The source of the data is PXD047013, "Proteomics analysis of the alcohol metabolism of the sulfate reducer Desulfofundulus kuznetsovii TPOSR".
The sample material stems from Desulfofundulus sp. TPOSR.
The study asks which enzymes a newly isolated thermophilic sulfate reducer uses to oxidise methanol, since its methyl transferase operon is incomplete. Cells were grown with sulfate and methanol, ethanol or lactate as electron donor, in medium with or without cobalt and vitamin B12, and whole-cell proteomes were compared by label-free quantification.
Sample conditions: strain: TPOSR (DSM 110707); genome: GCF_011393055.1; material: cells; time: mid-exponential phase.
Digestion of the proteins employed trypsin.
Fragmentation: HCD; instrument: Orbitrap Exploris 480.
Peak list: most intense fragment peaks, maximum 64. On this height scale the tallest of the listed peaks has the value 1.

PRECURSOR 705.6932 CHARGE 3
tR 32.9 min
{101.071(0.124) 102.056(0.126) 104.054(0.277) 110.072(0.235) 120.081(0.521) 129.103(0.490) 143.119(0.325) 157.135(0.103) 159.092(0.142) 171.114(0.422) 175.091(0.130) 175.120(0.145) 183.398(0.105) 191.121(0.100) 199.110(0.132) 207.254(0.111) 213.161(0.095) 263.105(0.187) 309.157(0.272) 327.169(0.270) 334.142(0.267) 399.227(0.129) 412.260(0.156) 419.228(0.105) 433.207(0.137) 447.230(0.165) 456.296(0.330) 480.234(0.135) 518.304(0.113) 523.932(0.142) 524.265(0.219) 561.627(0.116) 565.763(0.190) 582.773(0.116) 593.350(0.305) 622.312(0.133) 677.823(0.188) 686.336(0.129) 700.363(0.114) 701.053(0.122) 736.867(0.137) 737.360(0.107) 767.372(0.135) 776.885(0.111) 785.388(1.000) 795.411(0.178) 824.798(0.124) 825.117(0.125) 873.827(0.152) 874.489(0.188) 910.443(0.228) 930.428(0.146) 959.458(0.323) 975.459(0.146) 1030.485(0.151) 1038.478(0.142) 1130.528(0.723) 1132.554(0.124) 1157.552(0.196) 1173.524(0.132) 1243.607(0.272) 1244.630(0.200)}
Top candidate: VAFDLPTQIGYDSDHPLAR
Match confidence: high
Chemical formula: C95H143N25O30
Precursor error: +6.9 ppm
Matched intensity: 55%
Bonds covered: 12 of 18
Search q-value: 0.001
Specificity: one end was not made by the enzyme
Identified fragments: 175.120 [y1 +R]; 456.296 [y4 +PLA]; 593.350 [y5 +H]; 795.411 [y7 +SD]; 910.443 [y8 +D]; 1130.528 [y10 +GY]; 565.763 [y10++]; 1243.607 [y11 +I]; 622.312 [y11++]; 686.336 [y12++ +Q]; 736.867 [y13++ +T]; 785.388 [y14++ +P]; 171.114 [b2 +VA]; 433.207 [b4 +FD]; 677.823 [y12-NH3++]; 776.885 [y14-NH3++]; 143.119 [a2]; 199.110 [int. PT]; 263.105 [int. FD]; 309.157 [int. PTQ-H2O]; 327.169 [int. PTQ]; 334.142 [int. AFD]; 101.071 [immonium Q]; 110.072 [immonium H]; 120.081 [immonium F]